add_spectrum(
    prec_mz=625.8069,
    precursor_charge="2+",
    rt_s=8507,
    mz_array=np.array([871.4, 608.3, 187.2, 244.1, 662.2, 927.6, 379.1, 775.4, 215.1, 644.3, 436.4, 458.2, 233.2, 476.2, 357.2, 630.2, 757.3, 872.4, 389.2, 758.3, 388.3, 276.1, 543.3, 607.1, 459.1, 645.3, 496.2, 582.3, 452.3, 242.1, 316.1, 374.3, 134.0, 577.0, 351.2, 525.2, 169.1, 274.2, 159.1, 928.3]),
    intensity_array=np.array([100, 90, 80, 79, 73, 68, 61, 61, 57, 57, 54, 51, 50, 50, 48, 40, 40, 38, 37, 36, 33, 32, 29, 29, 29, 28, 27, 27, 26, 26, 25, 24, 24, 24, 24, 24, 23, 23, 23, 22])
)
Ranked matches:
1) QFISWLQDVD | very strong
PTMs: none | Precursor mass error: +1.1 ppm | Intensity explained: 27% | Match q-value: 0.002 | Source protein: Ankyrin repeat domain-containing protein 11 (Ankrd11, E9Q4F7) | Location: 2566-2575 | Neutral mass: 1249.599 Da | Specificity: one end was not made by the enzyme | Residues whose order the peaks leave open: Q1-F2, L6-D8
Peaks accounted for: 134.0 = y1, 159.1 = immonium W, 233.2 = y2, 276.1 = b2, 389.2 = b3, 458.2 = b4-H2O, 476.2 = y4 or b4, 644.3 = b5-H2O, 662.2 = b5, 775.4 = y6

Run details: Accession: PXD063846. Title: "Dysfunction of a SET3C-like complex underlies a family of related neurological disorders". Biological source: Mus musculus. Experimental condition: material: cells; treatment: bait: wild-type EGFP-ANKRD11. Digestion of the proteins employed trypsin. Fragmentation technique: HCD. Expect fragment mass errors of up to 0.5 m/z.